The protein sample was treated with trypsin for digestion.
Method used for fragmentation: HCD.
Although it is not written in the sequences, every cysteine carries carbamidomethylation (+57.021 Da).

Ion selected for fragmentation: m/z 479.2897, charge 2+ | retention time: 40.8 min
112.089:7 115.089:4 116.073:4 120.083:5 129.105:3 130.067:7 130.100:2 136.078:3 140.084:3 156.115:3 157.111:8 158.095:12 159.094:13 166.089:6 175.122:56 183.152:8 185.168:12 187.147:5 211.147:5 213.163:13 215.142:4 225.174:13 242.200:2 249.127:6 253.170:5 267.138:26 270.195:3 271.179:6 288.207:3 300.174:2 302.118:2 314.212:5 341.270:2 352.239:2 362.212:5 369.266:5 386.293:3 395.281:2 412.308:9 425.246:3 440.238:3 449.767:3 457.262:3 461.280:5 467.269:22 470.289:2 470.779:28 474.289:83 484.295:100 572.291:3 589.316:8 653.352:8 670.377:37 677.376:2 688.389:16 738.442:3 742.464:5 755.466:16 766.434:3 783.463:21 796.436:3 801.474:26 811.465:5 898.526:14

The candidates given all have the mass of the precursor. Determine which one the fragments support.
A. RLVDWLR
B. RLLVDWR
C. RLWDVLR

Best fit: A
b and y ions matched to peaks: 11 for A, 5 for B and 7 for C.

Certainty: secure
Peak annotations:
m/z 112.089: immonium R-17
m/z 157.111: y1-18
m/z 158.095: y1-17
m/z 159.094: immonium W
m/z 175.122: y1
m/z 185.168: internal LV-28
m/z 213.163: internal LV
m/z 242.200: a2
m/z 253.170: b2-17
m/z 270.195: b2
m/z 271.179: y2-17
m/z 288.207: y2
m/z 300.174: internal WL
m/z 302.118: internal DW
m/z 341.270: a3
m/z 352.239: b3-17
m/z 369.266: b3
m/z 457.262: y3-17
m/z 467.269: b4-17
m/z 470.289: parent-18^2+
m/z 470.779: parent-17^2+
m/z 474.289: y3
m/z 484.295: b4
m/z 572.291: y4-17
m/z 589.316: y4
m/z 653.352: b5-17
m/z 670.377: b5
m/z 688.389: y5
m/z 755.466: a6
m/z 766.434: b6-17
m/z 783.463: b6
m/z 801.474: y6